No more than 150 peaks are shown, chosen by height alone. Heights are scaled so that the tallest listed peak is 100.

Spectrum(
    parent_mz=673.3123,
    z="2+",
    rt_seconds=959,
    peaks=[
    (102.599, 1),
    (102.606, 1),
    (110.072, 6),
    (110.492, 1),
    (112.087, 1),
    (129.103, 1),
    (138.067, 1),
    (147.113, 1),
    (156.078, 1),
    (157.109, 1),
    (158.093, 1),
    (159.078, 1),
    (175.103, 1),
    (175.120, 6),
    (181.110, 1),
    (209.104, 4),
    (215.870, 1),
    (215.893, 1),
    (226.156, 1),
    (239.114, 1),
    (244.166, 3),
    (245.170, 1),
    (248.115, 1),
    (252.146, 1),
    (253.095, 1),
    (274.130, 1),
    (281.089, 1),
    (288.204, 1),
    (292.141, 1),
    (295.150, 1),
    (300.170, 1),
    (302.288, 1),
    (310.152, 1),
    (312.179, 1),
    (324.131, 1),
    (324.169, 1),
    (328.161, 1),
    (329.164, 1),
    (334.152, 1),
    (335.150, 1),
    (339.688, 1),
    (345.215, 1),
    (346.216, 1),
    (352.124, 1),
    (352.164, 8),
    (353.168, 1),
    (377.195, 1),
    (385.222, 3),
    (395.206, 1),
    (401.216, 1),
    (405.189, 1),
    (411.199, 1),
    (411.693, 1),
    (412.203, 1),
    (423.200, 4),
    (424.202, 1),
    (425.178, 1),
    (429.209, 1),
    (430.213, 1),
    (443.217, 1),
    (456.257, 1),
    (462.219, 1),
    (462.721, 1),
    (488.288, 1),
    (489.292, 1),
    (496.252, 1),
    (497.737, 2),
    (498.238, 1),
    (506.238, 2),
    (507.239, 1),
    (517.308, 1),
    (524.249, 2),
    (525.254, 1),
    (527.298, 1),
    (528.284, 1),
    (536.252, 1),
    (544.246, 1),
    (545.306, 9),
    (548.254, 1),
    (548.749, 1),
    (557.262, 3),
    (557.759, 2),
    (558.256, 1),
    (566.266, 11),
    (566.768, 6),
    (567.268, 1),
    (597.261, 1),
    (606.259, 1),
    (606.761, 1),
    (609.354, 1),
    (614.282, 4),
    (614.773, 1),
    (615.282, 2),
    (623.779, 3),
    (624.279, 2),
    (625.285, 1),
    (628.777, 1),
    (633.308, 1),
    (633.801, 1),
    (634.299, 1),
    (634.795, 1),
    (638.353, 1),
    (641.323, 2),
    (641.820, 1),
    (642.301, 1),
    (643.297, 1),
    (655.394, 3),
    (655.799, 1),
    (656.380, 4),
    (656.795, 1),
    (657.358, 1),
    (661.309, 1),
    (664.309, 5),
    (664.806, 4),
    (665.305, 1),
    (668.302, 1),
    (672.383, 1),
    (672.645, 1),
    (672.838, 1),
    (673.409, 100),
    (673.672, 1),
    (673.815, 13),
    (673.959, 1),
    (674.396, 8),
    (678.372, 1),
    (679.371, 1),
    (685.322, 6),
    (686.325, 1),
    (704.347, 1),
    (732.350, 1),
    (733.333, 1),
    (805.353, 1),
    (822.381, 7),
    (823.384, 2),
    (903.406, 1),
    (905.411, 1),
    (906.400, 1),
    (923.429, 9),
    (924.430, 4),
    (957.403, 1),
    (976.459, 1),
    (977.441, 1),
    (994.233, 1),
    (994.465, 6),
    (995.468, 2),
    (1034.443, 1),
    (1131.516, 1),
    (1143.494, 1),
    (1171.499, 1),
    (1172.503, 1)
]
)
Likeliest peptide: VDHATHAGNMHR (99%)
Formula: C54H84N22O17S
Calculated monoisotopic mass: 1344.6106 Da
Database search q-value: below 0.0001
Taxon: Ectocarpus siliculosus
Neutral mass: 1344.610 Da
Residues the ladder does not order: none
Identified fragments: 110.072 is H immonium, 112.087 is R-NH3 immonium, 157.109 is y1-H2O, 158.093 is y1-NH3, 175.120 is y1, 181.110 is int. HA-CO, 209.104 is int. HA, 239.114 is int. TH, 253.095 is int. DH, 292.141 is int. HAT-H2O, 295.150 is y2-NH3, 310.152 is int. HAT, 312.179 is y2, 324.131 is int. DHA, 324.169 is a3, 334.152 is b3-H2O, 352.164 is b3, 353.168 is b3+i, 395.206 is a4, 405.189 is b4-H2O, 411.693 is y7(2+), 423.200 is b4, 424.202 is b4+i, 425.178 is int. DHAT, 443.217 is y3, 462.219 is y8(2+), 462.721 is y8(2+)+i, 496.252 is a5, 497.737 is y9(2+), 498.238 is y9(2+)+i, 506.238 is b5-H2O, 507.239 is b5-H2O+i, 524.249 is b5, 525.254 is b5+i, 557.262 is y4, 566.266 is y10(2+), 566.768 is y10(2+)+i, 567.268 is y10(2+)+2i, 597.261 is y5-NH3, 614.282 is y5, 614.773 is y11-H2O(2+), 615.282 is y5+i, 623.779 is y11(2+), 624.279 is y11(2+)+i, 633.308 is a6, 643.297 is b6-H2O, 661.309 is b6, 664.309 is prec-H2O(2+), 664.806 is prec-H2O(2+)+i, 665.305 is prec-H2O(2+)+2i, 668.302 is y6-NH3, 685.322 is y6, 686.325 is y6+i, 704.347 is a7, 732.350 is b7, 805.353 is y7-NH3, 822.381 is y7, 823.384 is y7+i, 903.406 is b9, 905.411 is y8-H2O, 906.400 is y8-NH3, 923.429 is y8, 924.430 is y8+i, 976.459 is y9-H2O, 977.441 is y9-NH3, 994.465 is y9, 995.468 is y9+i, 1034.443 is b10, 1131.516 is y10, 1171.499 is b11, 1172.503 is b11+i

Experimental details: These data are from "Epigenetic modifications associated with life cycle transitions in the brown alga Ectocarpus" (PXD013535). The sample was prepared from Ectocarpus siliculosus. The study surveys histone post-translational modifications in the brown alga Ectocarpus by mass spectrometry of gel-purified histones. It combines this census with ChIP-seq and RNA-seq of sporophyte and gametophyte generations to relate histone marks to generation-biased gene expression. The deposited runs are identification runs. enzyme=trypsin. Spectra from Q Exactive HF-X, fragmentation method HCD.